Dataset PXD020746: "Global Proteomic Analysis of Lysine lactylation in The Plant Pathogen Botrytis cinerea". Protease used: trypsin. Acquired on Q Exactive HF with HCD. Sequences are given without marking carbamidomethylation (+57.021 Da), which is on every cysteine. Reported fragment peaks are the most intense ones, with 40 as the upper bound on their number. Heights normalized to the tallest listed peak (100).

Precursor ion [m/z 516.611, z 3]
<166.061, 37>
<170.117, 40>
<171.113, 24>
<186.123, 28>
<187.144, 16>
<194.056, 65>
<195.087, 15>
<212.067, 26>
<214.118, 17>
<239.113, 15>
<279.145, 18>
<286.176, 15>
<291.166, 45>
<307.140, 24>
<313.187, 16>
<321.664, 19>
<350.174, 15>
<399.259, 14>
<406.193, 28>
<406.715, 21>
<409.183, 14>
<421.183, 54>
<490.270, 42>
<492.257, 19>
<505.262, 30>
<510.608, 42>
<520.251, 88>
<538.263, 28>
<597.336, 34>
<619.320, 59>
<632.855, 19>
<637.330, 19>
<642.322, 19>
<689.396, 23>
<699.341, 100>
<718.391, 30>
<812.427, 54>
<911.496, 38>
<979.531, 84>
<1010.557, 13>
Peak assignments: 538.263 y4, 637.330 y5, 286.176 b3, 812.427 b8, 406.715 b8++, 911.496 b9, 1010.557 b10, 520.251 y4-H2O, 619.320 y5-H2O, 718.391 y6-H2O, 510.608 parent-H2O+++
Best candidate: VVSRPDGTVVFESR
Reliability: probable
Modifications: none
Formula: C67H110N20O22
Share of listed intensity explained: 31%
Bonds covered: 4 of 13
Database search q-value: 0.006
Stretches of unproven order: V1-S3, R4-T8, F11-R14